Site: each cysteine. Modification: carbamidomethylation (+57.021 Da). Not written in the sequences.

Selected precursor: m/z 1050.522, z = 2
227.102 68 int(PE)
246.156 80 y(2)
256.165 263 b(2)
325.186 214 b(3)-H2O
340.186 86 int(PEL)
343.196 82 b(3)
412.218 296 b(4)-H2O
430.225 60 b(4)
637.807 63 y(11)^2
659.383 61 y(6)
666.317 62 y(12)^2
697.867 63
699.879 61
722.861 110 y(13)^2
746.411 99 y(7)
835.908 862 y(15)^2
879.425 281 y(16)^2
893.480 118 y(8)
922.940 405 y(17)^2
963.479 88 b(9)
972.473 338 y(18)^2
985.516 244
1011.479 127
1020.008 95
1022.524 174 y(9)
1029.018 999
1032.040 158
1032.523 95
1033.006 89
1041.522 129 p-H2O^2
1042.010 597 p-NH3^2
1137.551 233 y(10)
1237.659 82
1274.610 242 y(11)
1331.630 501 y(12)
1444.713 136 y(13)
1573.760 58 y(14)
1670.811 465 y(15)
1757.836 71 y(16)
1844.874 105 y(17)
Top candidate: [Carbamyl]-LVSSPELGHDEFSTQALAR
Probability correct: 99%
Formula: C90H142N26O32; Theoretical neutral mass: 2099.0283 Da; Intensity explained: 76%; Cleavages seen: 14 of 18; Protein match: Spectrin beta chain, non-erythrocytic 2 (SPTBN2, O15020); Measured neutral mass: 2099.029 Da

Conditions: Organism(s): Homo sapiens. The protein sample was treated with trypsin for digestion. The data were collected using HCD fragmentation.